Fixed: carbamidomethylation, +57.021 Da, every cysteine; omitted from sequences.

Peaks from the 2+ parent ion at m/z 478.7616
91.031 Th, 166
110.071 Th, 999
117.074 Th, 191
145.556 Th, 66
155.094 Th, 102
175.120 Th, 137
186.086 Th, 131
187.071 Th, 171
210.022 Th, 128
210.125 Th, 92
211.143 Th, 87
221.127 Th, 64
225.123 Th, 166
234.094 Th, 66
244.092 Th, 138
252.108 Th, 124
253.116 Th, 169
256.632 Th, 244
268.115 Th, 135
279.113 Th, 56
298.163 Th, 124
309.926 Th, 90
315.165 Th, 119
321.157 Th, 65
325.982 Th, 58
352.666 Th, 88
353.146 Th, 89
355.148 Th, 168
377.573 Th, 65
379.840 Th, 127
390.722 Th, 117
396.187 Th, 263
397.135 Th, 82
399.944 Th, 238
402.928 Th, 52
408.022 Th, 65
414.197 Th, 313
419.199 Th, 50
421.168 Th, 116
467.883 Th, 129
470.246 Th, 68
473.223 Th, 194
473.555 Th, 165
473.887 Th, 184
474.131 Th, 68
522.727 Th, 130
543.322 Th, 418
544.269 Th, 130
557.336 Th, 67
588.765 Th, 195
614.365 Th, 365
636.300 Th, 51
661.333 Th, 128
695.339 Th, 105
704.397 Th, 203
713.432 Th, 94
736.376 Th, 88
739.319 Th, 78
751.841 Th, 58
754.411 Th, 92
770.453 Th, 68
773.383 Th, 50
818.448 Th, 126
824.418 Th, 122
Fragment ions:
175.120: y1
543.322: y5
614.365: y6
713.432: y7
770.453: y8
187.071: b2
244.092: b3
414.197: b5
396.187: b5-H2O
470.246: precursor-NH3++
Rank 1: AN[+0.9840]GVAPTLGR
Probability correct: 98%
Mods: deamidation on N2 | Calculated mass: 955.5087 Da | Backbone bonds with an ion: 5 of 9 | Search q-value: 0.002 | Observed mass: 955.509 Da

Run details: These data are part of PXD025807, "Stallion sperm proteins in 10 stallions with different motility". Taxonomy: Equus caballus. Conditions of this sample: material: spermatozoa; method: reversed-phase UHPLC, positive ESI, Q-TOF, auto MS/MS, label-free. The peptides result from digestion with trypsin. Peptide fragmentation: CID.